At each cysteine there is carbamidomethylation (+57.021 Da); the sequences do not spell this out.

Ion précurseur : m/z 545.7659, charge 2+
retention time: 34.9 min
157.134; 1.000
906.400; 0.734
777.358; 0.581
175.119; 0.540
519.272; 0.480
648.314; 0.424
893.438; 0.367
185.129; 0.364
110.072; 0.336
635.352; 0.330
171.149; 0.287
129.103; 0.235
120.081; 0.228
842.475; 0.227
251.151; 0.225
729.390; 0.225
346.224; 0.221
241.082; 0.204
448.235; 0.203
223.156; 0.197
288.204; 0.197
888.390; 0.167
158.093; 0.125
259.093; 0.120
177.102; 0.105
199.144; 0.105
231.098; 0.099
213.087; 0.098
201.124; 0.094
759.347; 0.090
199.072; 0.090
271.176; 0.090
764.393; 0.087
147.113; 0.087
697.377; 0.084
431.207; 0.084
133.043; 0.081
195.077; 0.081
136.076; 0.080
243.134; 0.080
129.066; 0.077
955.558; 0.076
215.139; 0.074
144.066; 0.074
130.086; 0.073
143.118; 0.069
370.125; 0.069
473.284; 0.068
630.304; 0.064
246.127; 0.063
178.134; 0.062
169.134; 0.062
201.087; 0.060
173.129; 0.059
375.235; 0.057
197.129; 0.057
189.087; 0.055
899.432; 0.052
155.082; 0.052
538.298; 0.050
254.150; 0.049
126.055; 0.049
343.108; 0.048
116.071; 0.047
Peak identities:
175.119	y1 +R
288.204	y2 +L
448.235	y3 +C
519.272	y4 +A
648.314	y5 +E
777.358	y6 +E
906.400	y7 +E
185.129	b2 +AL
158.093	y1-NH3
271.176	y2-NH3
431.207	y3-NH3
630.304	y5-H2O
759.347	y6-H2O
888.390	y7-H2O
157.134	a2
201.087	internal-EA
215.139	internal-LE-CO
231.098	internal-EE-CO
241.082	internal-EE-H2O
243.134	internal-LE
259.093	internal-EE
133.043	immonium C(cam)
Suggested sequence: ALEEEACLR, probability 99%
Modifications: only the fixed ones | Precursor error: +4.4 ppm | Matched intensity: 54% | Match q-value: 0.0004 | Protein: Nesprin-2 (Syne2, Q6ZWQ0) | Residues: 4807-4815

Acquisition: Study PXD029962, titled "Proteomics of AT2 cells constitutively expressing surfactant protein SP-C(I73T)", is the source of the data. The analysed material came from Mus musculus. Sample conditions: strain: C57BL/6J; material: isolated lung alveolar type 2 cells; genotype: Sftpc I73T knock-in with Emc3 deletion in AT2 cells (I73T/CreERT;Emc3 flox/flox). The digestion used trypsin. Data were collected with HCD fragmentation on Q Exactive HF.